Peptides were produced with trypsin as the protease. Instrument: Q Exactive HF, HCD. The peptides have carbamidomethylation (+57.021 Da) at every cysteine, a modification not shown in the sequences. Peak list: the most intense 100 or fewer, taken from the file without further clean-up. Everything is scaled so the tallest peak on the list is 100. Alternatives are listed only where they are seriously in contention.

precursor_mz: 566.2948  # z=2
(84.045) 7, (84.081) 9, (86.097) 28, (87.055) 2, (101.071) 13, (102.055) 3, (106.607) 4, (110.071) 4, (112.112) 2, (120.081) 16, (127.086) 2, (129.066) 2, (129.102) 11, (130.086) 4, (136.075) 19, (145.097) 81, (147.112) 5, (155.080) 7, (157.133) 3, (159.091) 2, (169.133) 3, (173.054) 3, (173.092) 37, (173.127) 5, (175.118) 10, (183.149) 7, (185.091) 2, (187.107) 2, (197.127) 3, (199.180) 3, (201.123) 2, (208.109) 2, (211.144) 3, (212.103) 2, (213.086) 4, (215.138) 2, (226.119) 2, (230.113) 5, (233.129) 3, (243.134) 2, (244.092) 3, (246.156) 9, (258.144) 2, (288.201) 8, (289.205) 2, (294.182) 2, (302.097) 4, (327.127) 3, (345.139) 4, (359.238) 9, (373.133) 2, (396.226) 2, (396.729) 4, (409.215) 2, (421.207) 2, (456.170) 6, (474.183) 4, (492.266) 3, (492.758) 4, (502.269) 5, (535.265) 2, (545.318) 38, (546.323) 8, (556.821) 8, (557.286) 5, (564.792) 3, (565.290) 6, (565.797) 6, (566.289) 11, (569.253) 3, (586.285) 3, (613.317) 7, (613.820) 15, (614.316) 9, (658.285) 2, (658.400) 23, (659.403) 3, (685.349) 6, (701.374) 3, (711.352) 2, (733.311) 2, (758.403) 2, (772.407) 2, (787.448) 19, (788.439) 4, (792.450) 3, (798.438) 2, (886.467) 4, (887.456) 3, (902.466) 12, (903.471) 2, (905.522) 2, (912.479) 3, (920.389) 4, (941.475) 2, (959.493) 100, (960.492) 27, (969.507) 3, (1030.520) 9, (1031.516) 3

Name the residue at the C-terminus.
Arginine (R)

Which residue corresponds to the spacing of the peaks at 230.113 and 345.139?
The difference is 115.026, which corresponds to aspartate (D), residue mass 115.027.

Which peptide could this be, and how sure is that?
#1 TAGDEIWLAR, high

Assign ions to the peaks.
immonium E-H2O	84.045
immonium L/I	86.097
internal-AG-CO	101.071
immonium E	102.055
internal-AG	129.066
a2	145.097
b2-H2O	155.080
immonium W	159.091
internal-GD	173.054
b2	173.092
y1	175.118
b3-H2O	212.103
internal-EI-CO	215.138
b3	230.113
internal-EI	243.134
internal-AGD	244.092
y2	246.156
internal-GDE	302.097
b4-H2O	327.127
b4	345.139
y3	359.238
internal-AGDE	373.133
b5-H2O	456.170
b5	474.183
y4	545.318
y4 iso1	546.323
prec-H2O++	557.286
prec++	566.289
b6-H2O	569.253
y5	658.400
y5 iso1	659.403
y6	787.448
y7	902.466
y7 iso1	903.471
y8-H2O	941.475
y8	959.493
y8 iso1	960.492
y9	1030.520
y9 iso1	1031.516

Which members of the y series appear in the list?
y1, y2, y3, y4, y5, y6, y7, y8 and y9.

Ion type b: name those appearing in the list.
b2, b3, b4 and b5.

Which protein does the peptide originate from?
Glutamine synthetase (JAZ07_19080, A0A9E4P3A1, Candidatus Thiodiazotropha), residues 187 to 196.